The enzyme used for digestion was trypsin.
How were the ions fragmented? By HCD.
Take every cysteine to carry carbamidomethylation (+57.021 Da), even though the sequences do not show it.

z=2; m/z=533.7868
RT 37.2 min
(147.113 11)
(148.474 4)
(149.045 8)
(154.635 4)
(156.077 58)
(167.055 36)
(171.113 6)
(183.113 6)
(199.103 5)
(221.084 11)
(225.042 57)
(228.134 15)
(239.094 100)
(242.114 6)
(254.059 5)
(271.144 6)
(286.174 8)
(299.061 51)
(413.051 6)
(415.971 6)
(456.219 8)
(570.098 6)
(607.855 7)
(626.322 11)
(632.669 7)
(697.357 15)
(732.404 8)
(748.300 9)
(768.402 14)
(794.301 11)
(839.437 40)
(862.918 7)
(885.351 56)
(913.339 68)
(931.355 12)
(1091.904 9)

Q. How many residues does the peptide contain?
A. 12 amino acid residues.

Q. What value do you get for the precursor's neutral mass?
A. The expression (m/z − 1.00728) × 2 evaluates to 1065.559 Da.

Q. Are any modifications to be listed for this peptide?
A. None.

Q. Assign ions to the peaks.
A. [(147.113, "y1 +K"), (456.219, "y4 +HGD"), (626.322, "y6 +GI"), (697.357, "y7 +A"), (768.402, "y8 +A"), (839.437, "y9 +A"), (228.134, "b3 +AGV")]

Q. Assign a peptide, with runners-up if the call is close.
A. AGVAAAGIHGDK (secure, 99%)

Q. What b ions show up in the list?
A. b3.